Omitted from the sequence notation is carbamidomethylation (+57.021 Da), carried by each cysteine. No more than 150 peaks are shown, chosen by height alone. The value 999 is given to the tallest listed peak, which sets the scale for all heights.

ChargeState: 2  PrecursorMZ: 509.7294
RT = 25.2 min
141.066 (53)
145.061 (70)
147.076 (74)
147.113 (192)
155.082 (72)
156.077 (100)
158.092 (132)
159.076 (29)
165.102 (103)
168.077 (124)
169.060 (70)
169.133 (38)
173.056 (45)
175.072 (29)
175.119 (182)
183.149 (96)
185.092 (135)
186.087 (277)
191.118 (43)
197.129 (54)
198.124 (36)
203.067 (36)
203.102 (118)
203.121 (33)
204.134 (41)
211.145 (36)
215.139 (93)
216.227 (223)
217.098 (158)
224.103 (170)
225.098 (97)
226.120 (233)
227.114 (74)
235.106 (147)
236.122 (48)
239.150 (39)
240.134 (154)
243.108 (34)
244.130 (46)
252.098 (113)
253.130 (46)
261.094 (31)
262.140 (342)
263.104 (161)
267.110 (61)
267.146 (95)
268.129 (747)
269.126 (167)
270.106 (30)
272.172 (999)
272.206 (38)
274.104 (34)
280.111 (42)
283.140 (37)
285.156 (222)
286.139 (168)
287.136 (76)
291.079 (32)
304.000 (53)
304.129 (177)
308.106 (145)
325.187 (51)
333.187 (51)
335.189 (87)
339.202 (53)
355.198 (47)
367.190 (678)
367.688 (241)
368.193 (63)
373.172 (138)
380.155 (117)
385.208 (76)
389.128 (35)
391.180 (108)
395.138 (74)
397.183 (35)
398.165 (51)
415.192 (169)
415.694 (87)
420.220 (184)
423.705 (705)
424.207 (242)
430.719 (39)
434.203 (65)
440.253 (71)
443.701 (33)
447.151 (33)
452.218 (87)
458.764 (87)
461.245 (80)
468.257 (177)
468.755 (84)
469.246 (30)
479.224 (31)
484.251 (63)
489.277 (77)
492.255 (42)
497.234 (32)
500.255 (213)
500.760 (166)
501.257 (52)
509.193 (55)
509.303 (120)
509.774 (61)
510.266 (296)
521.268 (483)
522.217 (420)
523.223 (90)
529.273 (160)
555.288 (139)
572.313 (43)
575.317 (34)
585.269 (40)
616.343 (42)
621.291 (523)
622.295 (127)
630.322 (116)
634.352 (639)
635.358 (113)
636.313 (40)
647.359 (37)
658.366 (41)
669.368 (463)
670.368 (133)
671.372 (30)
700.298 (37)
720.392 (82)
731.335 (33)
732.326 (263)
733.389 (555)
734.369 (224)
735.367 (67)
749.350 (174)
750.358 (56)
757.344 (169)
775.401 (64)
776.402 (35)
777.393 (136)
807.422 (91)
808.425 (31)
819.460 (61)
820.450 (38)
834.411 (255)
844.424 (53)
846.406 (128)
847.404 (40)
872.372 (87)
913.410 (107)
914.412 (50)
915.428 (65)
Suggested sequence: DGPQVMEDK, firm
PTMs: none; Molecular formula: C41H67N11O17S; Calculated monoisotopic mass: 1017.4437 Da; Bonds covered: 8 of 8; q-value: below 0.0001; Source protein: Proline-rich protein 3 (PRR3, A0AAA9SBX5); Taxon: Bos taurus; Order not shown by the fragments: none
Peak annotations: 423.71 y7(2+); 621.29 y5; 522.22 y4; 262.14 y2; 732.33 y6-17; 424.21 y7(2+) isotope; 147.11 y1; 749.35 y6; 415.19 y7-17(2+); 373.17 y3-18; 846.41 y7; 622.30 y5 isotope; 380.16 b4-18; 252.10 b3-18; 391.18 y3; 523.22 y4 isotope; 415.69 y7-17(2+) isotope; 452.22 y8(2+); 145.06 a2; 750.36 y6 isotope; 325.19 internal PQV; 398.17 b4; 244.13 y2-18; 173.06 b2; 585.27 internal PQVME; 847.40 y7 isotope; 283.14 internal GPQ; 700.30 internal PQVMED; 731.34 y6-18; 443.70 y8-17(2+); 497.23 b5; 479.22 b5-18; 270.11 b3
Likely also present: FDSDAPDPR (2+, m/z 510.23): 175.12 y1; 263.10 b2; 272.17 y2; 484.25 y4; 555.29 y5; 757.34 y7; 872.37 y8

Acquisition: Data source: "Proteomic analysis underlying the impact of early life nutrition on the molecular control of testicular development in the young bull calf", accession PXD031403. The material is from Bos taurus. Proteins were digested with trypsin. Acquisition: HCD on Q Exactive.